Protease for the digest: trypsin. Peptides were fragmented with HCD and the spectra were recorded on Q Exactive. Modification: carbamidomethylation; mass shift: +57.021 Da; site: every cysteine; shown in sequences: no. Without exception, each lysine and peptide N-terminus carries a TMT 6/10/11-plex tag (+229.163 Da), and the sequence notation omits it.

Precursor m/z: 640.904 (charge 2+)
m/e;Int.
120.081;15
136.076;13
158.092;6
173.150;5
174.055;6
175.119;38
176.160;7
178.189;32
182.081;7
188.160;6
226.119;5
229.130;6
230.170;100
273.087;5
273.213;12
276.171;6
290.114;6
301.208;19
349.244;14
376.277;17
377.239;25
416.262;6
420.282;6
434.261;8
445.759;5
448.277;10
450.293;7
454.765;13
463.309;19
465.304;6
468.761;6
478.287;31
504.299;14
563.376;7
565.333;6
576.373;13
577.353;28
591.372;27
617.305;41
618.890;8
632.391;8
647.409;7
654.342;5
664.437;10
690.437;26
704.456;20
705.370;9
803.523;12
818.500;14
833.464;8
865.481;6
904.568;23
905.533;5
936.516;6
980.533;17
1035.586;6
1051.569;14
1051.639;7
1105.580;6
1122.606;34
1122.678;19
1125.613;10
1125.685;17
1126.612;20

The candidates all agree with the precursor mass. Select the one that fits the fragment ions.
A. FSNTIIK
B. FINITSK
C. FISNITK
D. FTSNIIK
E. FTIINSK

E, sequence FTIINSK.

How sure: 99%
Peak labels: immonium F (120.081), cleaved tag (230.170), a1 (349.244), y1 (376.277), b1 (377.239), a2 (450.293), y2 (463.309), b2 (478.287), a3 (563.376), y3 (577.353), b3 (591.372), prec-NH3++ (632.391), y4 (690.437), b4 (704.456), y5 (803.523), b5 (818.500), y6 (904.568), b6 (905.533)